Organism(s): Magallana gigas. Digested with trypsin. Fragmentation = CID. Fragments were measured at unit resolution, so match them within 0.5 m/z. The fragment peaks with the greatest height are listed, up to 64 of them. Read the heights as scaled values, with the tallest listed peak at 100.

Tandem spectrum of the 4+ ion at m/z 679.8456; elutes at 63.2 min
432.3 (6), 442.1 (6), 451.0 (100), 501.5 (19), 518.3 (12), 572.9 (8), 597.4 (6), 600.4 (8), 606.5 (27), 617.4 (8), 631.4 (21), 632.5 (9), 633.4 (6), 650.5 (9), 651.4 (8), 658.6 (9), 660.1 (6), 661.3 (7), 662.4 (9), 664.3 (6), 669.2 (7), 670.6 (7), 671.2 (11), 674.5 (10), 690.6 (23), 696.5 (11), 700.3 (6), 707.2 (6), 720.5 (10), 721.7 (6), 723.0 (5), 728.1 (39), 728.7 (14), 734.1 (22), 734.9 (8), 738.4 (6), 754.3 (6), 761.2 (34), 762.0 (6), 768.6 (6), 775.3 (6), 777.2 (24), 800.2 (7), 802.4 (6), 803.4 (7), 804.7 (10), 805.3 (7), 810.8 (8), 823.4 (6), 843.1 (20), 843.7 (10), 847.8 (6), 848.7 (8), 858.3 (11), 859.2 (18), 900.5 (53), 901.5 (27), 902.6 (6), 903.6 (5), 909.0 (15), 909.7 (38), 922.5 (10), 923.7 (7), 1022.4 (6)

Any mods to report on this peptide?
Negative.

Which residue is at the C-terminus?
R (arginine).

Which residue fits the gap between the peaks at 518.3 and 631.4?
Here the gap is 113.1, a match for leucine or isoleucine (L/I) with its residue mass of 113.1.

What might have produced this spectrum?
ATDMVIPGNGKLELIYTPEGGQEQR (99%)

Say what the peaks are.
432.3 y3, 451.0 y8^2+, 501.5 y9^2+, 518.3 b5, 600.4 y5-NH3, 617.4 y5, 631.4 b6, 632.5 b6 isotope, 674.5 y6, 720.5 b14^2+, 734.1 y20^3+, 777.2 b15^2+, 803.4 y7, 810.8 y22^3+, 900.5 y8, 901.5 y8 isotope, 909.0 b17^2+, 909.7 y16^2+

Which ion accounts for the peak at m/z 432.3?
Ion y3 is the peak at m/z 432.3: the last 3 residues (EQR), charge 1+.